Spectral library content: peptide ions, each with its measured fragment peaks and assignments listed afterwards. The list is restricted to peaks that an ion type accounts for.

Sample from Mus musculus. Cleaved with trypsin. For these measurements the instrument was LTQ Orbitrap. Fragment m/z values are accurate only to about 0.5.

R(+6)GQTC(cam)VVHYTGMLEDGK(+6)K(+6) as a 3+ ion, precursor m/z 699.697
344.36 8 y3
472.70 70 b8^2
554.14 34 b9^2
568.28 9 y10-18^2
577.51 22 y10^2
595.70 11 b10-18^2
604.89 35 b10^2
609.26 11 b5
624.28 26 b11-18^2
633.19 28 b11^2
645.69 34 y11^2 or y17^3
708.15 13 b6
755.20 20 b13^2
779.30 16 a7
807.33 100 b7
808.31 15 b7+i
819.72 35 b14^2
868.42 29 b15-18^2
877.24 91 b15^2
889.40 22 y8
905.89 34 b16^2
944.41 29 b8
972.93 63 b17^2
990.41 39 y9
1107.37 9 b9
1153.44 25 y10
Est. probability: 0.99

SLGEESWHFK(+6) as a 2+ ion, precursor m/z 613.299
300.34 9 y2
369.38 5 b4-18
437.36 24 y3
438.34 7 y3+i
513.22 100 y8^2
604.33 63 p-18^2
623.54 6 y4
710.43 26 y5
839.45 33 y6
908.55 6 b8-18
926.48 29 b8
968.59 7 y7
1025.56 82 y8
1073.55 11 b9
Est. probability: 0.99